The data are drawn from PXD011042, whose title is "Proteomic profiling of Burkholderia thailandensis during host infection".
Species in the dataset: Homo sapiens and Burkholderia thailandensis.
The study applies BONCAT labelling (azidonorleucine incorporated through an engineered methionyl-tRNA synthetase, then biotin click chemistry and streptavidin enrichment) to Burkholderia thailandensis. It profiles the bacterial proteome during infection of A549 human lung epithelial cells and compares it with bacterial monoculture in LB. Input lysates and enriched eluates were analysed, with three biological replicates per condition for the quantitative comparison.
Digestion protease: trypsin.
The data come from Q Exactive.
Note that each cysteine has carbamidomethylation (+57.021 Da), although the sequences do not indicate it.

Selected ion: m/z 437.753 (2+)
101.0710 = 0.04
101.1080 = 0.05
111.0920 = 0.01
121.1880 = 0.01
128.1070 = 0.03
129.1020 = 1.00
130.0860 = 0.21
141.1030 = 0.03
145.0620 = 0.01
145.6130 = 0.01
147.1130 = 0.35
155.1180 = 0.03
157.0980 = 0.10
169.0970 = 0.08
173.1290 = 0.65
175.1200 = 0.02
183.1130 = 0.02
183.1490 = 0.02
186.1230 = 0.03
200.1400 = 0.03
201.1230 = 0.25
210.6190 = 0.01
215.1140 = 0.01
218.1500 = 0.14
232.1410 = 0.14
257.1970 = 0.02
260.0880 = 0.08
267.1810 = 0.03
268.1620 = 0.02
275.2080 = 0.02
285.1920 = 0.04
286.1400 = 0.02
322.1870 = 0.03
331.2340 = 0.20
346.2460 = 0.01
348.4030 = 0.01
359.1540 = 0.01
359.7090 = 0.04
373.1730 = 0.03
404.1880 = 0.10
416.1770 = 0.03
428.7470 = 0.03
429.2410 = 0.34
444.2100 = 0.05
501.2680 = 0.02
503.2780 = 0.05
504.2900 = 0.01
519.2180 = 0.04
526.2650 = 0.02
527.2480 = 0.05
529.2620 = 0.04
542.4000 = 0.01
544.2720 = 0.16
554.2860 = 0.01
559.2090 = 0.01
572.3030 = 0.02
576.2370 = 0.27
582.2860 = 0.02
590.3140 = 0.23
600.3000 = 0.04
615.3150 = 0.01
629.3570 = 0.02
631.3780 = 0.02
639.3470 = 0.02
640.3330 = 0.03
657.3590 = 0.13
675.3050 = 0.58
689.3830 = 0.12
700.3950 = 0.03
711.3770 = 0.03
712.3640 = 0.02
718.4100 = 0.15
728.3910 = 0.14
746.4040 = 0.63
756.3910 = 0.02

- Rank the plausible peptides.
  KGVSGDLAK (0.99)

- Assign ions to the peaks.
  {"147.1130": "y1", "218.1500": "y2", "331.2340": "y3", "503.2780": "y5", "590.3140": "y6", "689.3830": "y7", "746.4040": "y8", "186.1230": "b2", "285.1920": "b3", "429.2410": "b5", "544.2720": "b6", "657.3590": "b7", "728.3910": "b8", "129.1020": "y1-H2O", "130.0860": "y1-NH3", "200.1400": "y2-H2O", "201.1230": "y2-NH3", "572.3030": "y6-H2O", "169.0970": "b2-NH3", "267.1810": "b3-H2O", "268.1620": "b3-NH3", "526.2650": "b6-H2O", "527.2480": "b6-NH3", "639.3470": "b7-H2O", "640.3330": "b7-NH3", "101.1080": "a1", "257.1970": "a3", "629.3570": "a7", "700.3950": "a8", "428.7470": "p-H2O++", "145.0620": "int SG", "157.0980": "int GV", "260.0880": "int SGD", "286.1400": "int GDL", "359.1540": "int VSGD", "373.1730": "int SGDL"}

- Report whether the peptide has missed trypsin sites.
  The enzyme failed to cut after K1, giving a count of 1.

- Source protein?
  Nucleotide-binding protein BTH_I0730 (BTH_I0730, Q2T0L3, Burkholderia thailandensis), residues 98 to 106.

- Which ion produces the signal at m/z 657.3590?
  m/z 657.3590 is due to b7, that is, the first 7 residues (KGVSGDL), charge 1+.

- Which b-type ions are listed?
  b2, b3, b5, b6, b7 and b8.